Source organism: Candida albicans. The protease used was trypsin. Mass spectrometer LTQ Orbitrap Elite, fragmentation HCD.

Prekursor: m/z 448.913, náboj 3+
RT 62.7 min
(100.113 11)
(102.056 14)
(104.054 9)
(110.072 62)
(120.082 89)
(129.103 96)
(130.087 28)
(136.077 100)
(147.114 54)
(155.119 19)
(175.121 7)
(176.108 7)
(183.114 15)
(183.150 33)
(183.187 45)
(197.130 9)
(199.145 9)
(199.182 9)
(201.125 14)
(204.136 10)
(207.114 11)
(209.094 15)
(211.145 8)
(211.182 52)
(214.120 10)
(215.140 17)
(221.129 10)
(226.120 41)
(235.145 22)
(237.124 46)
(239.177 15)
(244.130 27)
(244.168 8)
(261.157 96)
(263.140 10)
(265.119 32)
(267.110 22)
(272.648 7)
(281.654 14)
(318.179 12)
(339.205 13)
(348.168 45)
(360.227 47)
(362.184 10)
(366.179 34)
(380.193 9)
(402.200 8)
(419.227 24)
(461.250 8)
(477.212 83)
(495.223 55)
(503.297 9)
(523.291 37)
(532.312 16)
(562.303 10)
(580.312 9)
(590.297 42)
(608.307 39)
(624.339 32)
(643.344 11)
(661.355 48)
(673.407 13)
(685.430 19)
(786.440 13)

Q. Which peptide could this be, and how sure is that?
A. EVHELLTYVNK
Conf.: very strong, 99%

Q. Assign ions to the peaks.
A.
136.077	immonium Y
129.103	y1-H2O
261.157	y2
477.212	b4-H2O
110.072	immonium H
495.223	b4
147.114	y1
360.227	y3
237.124	internal-TY-CO
348.168	b3-H2O
590.297	b5-H2O
608.307	b5
523.291	y4
366.179	b3
624.339	y5
265.119	internal-TY
130.087	y1-NH3
244.130	y2-NH3
235.145	internal-YV-CO
267.110	internal-HE
215.140	internal-LT
201.125	a2
102.056	a1
362.184	internal-HEL-H2O
214.120	internal-VN
263.140	internal-YV
580.312	a5
380.193	internal-HEL
197.130	internal-LT-H2O